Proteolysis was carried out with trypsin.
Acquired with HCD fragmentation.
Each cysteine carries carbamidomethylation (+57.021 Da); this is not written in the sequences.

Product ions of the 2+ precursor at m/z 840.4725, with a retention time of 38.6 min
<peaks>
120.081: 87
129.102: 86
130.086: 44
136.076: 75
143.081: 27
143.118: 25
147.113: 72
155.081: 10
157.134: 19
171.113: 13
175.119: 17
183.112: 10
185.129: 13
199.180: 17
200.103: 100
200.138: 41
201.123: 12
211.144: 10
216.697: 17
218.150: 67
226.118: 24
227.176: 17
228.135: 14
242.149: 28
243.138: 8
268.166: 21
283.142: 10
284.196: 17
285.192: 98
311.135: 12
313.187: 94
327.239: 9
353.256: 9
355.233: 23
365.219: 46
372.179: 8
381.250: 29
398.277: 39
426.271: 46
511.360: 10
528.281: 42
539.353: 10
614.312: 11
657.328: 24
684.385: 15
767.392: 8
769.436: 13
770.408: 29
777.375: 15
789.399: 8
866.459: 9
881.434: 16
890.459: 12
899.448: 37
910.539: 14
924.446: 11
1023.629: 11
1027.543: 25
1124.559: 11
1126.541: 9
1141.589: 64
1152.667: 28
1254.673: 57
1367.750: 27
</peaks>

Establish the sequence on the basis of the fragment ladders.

Neutral mass 1678.930 Da (precursor m/z 840.4725, 2+).

y ions read from the C-terminal end; the starting point is water plus a proton (19.018):
y1 147.113: +128.095 = K
y2 218.150: +71.037 = A
y3 365.219: +147.069 = F
y4 528.281: +163.062 = Y
y5 657.328: +129.047 = E
y6 770.408: +113.080 = L/I
y7 899.448: +129.040 = E
y8 1027.543: +128.095 = K
y9 1141.589: +114.046 = N
y10 1254.673: +113.084 = L/I
y11 1367.750: +113.077 = L/I
Step from the final y ion to the whole peptide (MH+): 312.19 = a gap consistent with R + R

b series, reading in from the N-terminus, initial value a proton (1.007):
b2 143.081: +142.074 = a gap consistent with A + A
b3 200.103: +57.022 = G
b4 313.187: +113.084 = L/I
b5 426.271: +113.084 = L/I
b6 539.353: +113.082 = L/I
b? 910.539: +371.186 = an unresolved gap
b? 1023.629: +113.090 = L/I
b? 1152.667: +129.038 = E

From these steps alone: [142.074]GLLLNKELEYFAK. Mass does not tell L from I, so L stands for either.

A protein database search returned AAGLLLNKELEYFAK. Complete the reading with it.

142.074 = AA (calculated 142.074)
Whole peptide: calculated 1678.929 Da, measured 1678.930.

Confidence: 99%
Annotated peaks: [(200.10, "b3"), (285.19, "a4"), (313.19, "b4"), (120.08, "immonium F"), (129.10, "y1-H2O"), (136.08, "immonium Y"), (147.11, "y1"), (218.15, "y2"), (1141.59, "y9"), (1254.67, "y10"), (365.22, "y3"), (426.27, "b5"), (130.09, "y1-NH3"), (528.28, "y4"), (200.14, "y2-H2O"), (398.28, "a5"), (899.45, "y7"), (770.41, "y6"), (1152.67, "b11"), (242.15, "internal AGL"), (1367.75, "y11"), (143.08, "b2"), (143.12, "internal GL-CO"), (1027.54, "y8"), (657.33, "y5"), (355.23, "internal AGLL"), (199.18, "internal LL-CO"), (284.20, "internal GLL"), (227.18, "internal LL"), (881.43, "y7-H2O"), (684.39, "y11²⁺"), (910.54, "b9"), (228.14, "internal LN"), (769.44, "y13²⁺"), (171.11, "internal GL"), (201.12, "y2-NH3"), (1023.63, "b10"), (1124.56, "y9-NH3"), (511.36, "a6"), (539.35, "b6"), (372.18, "internal ELE")]